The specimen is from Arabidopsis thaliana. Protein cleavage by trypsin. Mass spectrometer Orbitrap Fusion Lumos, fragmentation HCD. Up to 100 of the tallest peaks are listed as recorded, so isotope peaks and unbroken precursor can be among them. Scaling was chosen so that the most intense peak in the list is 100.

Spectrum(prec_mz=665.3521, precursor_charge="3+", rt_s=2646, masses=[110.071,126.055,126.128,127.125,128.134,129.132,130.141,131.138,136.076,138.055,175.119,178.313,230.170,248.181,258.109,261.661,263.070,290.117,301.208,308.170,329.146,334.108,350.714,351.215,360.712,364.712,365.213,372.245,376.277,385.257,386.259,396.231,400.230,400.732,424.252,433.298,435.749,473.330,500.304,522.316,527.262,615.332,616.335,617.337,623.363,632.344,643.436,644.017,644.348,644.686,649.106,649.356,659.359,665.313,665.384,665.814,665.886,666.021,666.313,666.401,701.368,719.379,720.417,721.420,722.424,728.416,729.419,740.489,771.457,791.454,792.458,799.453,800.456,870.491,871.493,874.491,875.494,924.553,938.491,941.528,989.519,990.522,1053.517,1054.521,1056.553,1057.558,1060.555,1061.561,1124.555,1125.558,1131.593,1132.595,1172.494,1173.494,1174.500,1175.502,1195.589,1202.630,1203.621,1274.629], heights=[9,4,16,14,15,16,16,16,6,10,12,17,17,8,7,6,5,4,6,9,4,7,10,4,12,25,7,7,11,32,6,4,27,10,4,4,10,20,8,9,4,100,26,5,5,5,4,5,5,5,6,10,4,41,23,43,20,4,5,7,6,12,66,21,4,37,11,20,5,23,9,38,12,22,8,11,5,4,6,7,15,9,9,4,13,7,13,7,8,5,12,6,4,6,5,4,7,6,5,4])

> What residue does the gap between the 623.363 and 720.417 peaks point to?
Spacing 97.054 -> proline (P), residue mass 97.053.

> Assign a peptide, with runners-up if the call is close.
{"[TMT6plex]-AAQDIAAADM[Oxidation]APTHPIR": 0.99}

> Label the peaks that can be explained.
H immonium = 110.071, reporter ion = 126.128, reporter ion = 127.125, reporter ion = 128.134, reporter ion = 129.132, reporter ion = 130.141, reporter ion = 131.138, y1 = 175.119, tag ion = 230.170, int(AAD) = 258.109, y4 2+ = 261.661, int(DM[Oxidation]) = 263.070, b1 = 301.208, int(AAAD) = 329.146, int(ADM[Oxidation]) = 334.108, y6 2+ = 360.712, b2 = 372.245, y3 = 385.257, y3 isotope = 386.259, y7 2+ = 396.231, b3 = 500.304, y4 = 522.316, y9 2+ = 527.262, b4 = 615.332, b4 isotope = 616.335, b4 2nd isotope = 617.337, y5 = 623.363, p-CH4SO 3+ = 644.017, p-CH4SO 3+ isotope = 644.348, p-CH4SO 3+ 2nd isotope = 644.686, y6 = 720.417, y6 isotope = 721.420, y6 2nd isotope = 722.424, b5 = 728.416, b5 isotope = 729.419, a6 = 771.457, y7 = 791.454, y7 isotope = 792.458, b6 = 799.453, b6 isotope = 800.456, b7 = 870.491, b7 isotope = 871.493, y8-CH4SO = 874.491, y8-CH4SO isotope = 875.494, y8 = 938.491, b8 = 941.528, y9-CH4SO = 989.519, y9-CH4SO isotope = 990.522, y9 = 1053.517, y9 isotope = 1054.521, b9 = 1056.553, b9 isotope = 1057.558, y10-CH4SO = 1060.555, y10-CH4SO isotope = 1061.561, y10 = 1124.555, y10 isotope = 1125.558, y11-CH4SO = 1131.593, y11-CH4SO isotope = 1132.595, y11 = 1195.589, y12-CH4SO = 1202.630, b11 = 1274.629